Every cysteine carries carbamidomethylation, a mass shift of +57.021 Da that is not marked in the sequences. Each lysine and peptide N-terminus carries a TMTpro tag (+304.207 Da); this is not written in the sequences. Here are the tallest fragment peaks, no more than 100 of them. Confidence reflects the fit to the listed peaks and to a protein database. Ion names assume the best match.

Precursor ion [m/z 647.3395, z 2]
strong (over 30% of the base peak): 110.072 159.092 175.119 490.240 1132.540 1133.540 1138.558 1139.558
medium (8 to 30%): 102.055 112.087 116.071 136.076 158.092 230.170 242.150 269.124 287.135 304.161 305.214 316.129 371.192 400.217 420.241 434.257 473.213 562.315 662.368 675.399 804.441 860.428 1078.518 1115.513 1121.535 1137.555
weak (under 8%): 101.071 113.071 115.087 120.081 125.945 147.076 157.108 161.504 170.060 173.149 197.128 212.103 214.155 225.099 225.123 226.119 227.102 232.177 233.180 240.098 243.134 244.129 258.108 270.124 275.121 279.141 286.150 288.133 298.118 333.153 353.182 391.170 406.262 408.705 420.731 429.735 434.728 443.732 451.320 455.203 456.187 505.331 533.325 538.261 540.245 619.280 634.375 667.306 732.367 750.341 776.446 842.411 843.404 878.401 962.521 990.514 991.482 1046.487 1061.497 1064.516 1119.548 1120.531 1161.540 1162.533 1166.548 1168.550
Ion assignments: y1 at 175.119, y2 at 304.161, y3 at 490.240, y4 at 619.280, y5 at 732.367, y6 at 860.428, b1 at 434.257, b2 at 562.315, b3 at 675.399, b4 at 804.441, b5 at 990.514, y1-18 at 157.108, y1-17 at 158.092, y2-18 at 286.150, y2-17 at 287.135, y3-17 at 473.213, y6-18 at 842.411, y6-17 at 843.404, a1 at 406.262, a4 at 776.446, a5 at 962.521, QLE-18 internal at 353.182, QLE internal at 371.192, imm Q at 101.071, imm E at 102.055, imm R-17 at 112.087, imm W at 159.092, tag ion at 305.214
Putative peptide: EQLEWER
Probability correct: 0.99
Mods: only the fixed ones
Calculated mass: 1292.6686 Da
Intensity explained: 39%
Bond coverage: 6 of 6
Protein's organism: Homo sapiens
Observed mass: 1292.664 Da
Residues whose order the peaks leave open: none

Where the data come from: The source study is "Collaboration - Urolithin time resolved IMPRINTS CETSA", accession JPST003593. The origin of the sample is Homo sapiens. Time-resolved IMPRINTS-CETSA was used to profile changes in protein thermal stability and abundance in HEK293 cells treated with urolithin. Cells from three biological replicates treated with DMSO or urolithin for 30 min, 2 h, 6 h and 12 h were heated and multiplexed with TMT16 labels, and each multiplex was fractionated before LC-MS. Experimental condition: strain: HEK293; material: cells; fraction: 2. Digestion enzyme: trypsin. Peptides were fragmented with HCD and the spectra were recorded on Q Exactive.